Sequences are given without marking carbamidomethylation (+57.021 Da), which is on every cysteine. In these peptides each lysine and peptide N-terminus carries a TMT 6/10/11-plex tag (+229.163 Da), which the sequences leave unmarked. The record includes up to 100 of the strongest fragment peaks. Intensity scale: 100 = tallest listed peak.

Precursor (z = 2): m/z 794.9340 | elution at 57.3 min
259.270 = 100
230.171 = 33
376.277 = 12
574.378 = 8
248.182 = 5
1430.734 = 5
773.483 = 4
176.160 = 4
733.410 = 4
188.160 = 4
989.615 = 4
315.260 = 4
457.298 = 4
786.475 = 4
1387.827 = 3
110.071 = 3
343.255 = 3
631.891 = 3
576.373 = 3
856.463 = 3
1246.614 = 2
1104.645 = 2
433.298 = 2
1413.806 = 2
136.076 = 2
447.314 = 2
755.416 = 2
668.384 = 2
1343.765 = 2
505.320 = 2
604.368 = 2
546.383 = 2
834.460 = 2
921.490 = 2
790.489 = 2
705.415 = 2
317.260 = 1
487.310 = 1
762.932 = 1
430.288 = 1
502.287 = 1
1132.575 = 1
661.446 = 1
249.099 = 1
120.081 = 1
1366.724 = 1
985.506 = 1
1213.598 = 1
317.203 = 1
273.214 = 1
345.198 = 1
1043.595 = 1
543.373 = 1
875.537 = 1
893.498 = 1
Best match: LNFETSYEK (99%)
Mods: only the fixed ones
Monoisotopic mass: 1587.8550 Da
Precursor mass error: -1.0 ppm
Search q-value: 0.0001
Protein match: UDP-glucose 6-dehydrogenase YwqF (ywqF, P96718)
Residues: 64-72
Species: Bacillus subtilis
Measured neutral mass: 1587.853 Da
Order taken from the database: none
Matched peaks:
y1: 376.277
y2: 505.320
y3: 668.384
y4: 755.416
y5: 856.463
y6: 985.506
y7: 1132.575
y8: 1246.614
b1: 343.255
b2: 457.298
b3: 604.368
b4: 733.410
b5: 834.460
b6: 921.490
b8: 1213.598
y2-H2O: 487.310
a1: 315.260
a3: 576.373
a4: 705.415
a6: 893.498
imm F: 120.081
imm Y: 136.076
intact tag: 230.171

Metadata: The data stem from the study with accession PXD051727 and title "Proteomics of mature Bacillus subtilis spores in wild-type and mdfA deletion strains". Sample source (organism): Bacillus subtilis PY79. The sample: strain: PY79; material: mature spores; extract: high pH reversed-phase peptide fraction; fraction: 4. The protease here was trypsin. Recorded on Orbitrap Fusion.